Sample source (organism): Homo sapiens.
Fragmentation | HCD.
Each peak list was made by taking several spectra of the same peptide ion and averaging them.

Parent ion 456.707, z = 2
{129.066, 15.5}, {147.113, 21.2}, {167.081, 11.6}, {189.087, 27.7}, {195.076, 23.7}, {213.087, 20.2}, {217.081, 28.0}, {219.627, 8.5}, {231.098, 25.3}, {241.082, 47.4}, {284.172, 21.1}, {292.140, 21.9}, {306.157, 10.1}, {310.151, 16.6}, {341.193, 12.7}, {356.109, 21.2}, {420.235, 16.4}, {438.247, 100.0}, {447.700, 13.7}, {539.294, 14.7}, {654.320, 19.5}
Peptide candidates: {"EEDTPGHK": "confident"}
Molecular formula: C37H57N11O16
Share of listed intensity explained: 80%
Bond coverage: 6 of 7
Residues whose order the peaks leave open: none
Marked peaks:
{129.066, 15.5} = n/a, {147.113, 21.2} = y(1), {167.081, 11.6} = n/a, {189.087, 27.7} = int(DT-CO), {195.076, 23.7} = n/a, {213.087, 20.2} = n/a, {217.081, 28.0} = int(DT), {219.627, 8.5} = y(4)²⁺, {231.098, 25.3} = a(2), {241.082, 47.4} = b(2)-H2O, {284.172, 21.1} = y(2), {292.140, 21.9} = int(PGH), {306.157, 10.1} = n/a, {310.151, 16.6} = n/a, {341.193, 12.7} = y(3), {356.109, 21.2} = b(3)-H2O, {420.235, 16.4} = y(4)-H2O, {438.247, 100.0} = y(4), {447.700, 13.7} = precursor-H2O²⁺, {539.294, 14.7} = y(5), {654.320, 19.5} = y(6)